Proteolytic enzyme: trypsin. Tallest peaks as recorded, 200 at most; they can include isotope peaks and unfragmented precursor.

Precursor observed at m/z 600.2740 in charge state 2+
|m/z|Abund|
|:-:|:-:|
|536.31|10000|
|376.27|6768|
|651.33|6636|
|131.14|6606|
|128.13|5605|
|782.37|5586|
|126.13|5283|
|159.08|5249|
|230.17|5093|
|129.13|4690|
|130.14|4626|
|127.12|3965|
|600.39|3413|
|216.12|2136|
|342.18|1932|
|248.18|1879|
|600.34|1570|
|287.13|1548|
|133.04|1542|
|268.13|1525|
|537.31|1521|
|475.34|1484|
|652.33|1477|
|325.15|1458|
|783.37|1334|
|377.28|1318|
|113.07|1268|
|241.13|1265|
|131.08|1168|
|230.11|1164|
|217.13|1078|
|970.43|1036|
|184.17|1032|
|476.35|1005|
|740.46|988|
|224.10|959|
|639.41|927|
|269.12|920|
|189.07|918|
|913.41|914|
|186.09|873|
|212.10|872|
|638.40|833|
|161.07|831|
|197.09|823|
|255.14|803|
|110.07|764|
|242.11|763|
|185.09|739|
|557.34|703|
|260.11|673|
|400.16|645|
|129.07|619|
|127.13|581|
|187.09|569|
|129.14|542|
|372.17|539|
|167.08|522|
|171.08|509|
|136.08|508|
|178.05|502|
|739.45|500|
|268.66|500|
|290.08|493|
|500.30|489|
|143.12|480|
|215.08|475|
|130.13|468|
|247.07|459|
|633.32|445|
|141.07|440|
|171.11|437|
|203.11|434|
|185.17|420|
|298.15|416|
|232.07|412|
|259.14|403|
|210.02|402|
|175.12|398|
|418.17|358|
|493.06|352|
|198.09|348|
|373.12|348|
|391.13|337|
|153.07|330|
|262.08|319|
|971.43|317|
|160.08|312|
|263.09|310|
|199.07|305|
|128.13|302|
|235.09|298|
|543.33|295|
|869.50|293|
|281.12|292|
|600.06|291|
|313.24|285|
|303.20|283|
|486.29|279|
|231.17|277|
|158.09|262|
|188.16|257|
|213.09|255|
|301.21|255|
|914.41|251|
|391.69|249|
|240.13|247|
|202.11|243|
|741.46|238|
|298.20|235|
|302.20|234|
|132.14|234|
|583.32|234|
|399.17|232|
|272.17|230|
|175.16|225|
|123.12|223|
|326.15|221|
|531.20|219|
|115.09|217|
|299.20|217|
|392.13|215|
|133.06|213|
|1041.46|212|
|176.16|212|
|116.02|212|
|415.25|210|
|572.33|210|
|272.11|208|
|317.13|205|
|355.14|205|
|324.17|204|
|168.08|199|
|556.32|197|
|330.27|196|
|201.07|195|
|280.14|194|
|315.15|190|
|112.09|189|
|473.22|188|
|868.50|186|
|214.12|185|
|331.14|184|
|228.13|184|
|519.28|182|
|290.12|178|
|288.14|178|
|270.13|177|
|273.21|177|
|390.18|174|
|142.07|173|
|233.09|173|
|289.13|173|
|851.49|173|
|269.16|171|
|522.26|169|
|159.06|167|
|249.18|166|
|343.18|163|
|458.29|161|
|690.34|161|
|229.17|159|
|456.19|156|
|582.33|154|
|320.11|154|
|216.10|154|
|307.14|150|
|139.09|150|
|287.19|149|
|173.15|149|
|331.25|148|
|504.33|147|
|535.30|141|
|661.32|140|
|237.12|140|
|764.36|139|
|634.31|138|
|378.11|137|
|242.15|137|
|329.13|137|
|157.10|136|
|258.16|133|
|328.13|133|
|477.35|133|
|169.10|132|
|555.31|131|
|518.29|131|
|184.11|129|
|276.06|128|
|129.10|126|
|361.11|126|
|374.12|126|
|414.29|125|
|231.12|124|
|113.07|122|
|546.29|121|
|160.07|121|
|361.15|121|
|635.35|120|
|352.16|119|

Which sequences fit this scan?
TGAGMMDC[Carbamidomethyl]K[TMT6plex]
Match confidence: high, 99%

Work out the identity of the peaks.
tag reporter 126.13 | tag reporter 127.12 | tag reporter 127.13 | tag reporter 128.13 | tag reporter 128.13 | int GA 129.07 | tag reporter 129.13 | tag reporter 129.14 | tag reporter 130.13 | tag reporter 130.14 | tag reporter 131.14 | tag reporter 13C 132.14 | imm(C(cam)) 133.04 | b2-H2O 141.07 | b2 159.08 | b2 13C 160.08 | int GM-CO 161.07 | int GAG 186.09 | int GM 189.07 | b3-H2O 212.10 | b3 230.11 | whole tag 230.17 | b3 13C 231.12 | whole tag 13C 231.17 | int MM-CO 235.09 | int MD 247.07 | a4 259.14 | int AGM 260.11 | int MM 263.09 | b4-H2O 269.12 | b4-H2O 13C 270.13 | int DC[Carbamidomethyl] 276.06 | b4 287.13 | b4 13C 288.14 | int GAGM 317.13 | int GMM 320.11 | y1 376.27 | y1 13C 377.28 | int MMD 378.11 | a5 390.18 | y4++ 391.69 | b5-H2O 400.16 | b5 418.17 | y2-H2O 518.29 | y2-NH3 519.28 | b6-H2O 531.20 | y2 536.31 | y2 13C 537.31 | y3-H2O 633.32 | y3 651.33 | y3 13C 652.33 | y4-H2O 764.36 | y4 782.37 | y4 13C 783.37 | y5 913.41 | y5 13C 914.41 | y6 970.43 | y6 13C 971.43